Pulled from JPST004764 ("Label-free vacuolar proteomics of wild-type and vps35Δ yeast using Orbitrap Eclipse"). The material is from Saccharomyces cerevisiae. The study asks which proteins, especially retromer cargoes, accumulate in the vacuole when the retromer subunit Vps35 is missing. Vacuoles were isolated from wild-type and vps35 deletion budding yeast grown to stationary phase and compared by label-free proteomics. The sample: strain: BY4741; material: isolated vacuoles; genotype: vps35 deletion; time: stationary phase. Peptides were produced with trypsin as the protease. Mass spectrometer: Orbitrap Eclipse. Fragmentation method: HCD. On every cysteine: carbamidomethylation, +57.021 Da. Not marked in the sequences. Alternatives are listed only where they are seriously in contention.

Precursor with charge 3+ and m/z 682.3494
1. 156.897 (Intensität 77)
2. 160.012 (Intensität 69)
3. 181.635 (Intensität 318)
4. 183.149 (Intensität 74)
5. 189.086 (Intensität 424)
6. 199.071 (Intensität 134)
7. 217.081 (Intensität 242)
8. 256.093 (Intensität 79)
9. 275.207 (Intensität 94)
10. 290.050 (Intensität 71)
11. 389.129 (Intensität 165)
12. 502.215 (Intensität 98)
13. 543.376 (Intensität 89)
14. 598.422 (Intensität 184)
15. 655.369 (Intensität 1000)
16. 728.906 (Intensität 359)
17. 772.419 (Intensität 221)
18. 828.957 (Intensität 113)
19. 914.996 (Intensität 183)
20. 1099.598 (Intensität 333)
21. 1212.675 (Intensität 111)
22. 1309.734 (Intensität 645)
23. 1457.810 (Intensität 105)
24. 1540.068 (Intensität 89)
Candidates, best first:
* DTGDLSFPIDEEQPILKK [high, 99%]
Modified residues: none
Calculated mass: 2044.0365 Da
Error: -4.9 ppm
Matched intensity: 83%
Bonds covered: 9 of 17
Source protein: Uncharacterized membrane protein YDL180W (YDL180W, Q12301)
Protein positions: 289-306
Species: Saccharomyces cerevisiae
Specificity: one end was not made by the enzyme
Order taken from the database: D1-T2, G3-D4, D10-Q13, P14-L16
Fragment assignments: 189.086 a2+, 199.071 b2-H2O+, 217.081 b2+, 256.093 b3-H2O+, 275.207 y2+, 389.129 b4+, 502.215 b5+, 598.422 y5+, 655.369 y11++, 728.906 y12++, 772.419 y13++, 828.957 y14++, 914.996 y16++, 1099.598 y9+, 1212.675 y10+, 1309.734 y11+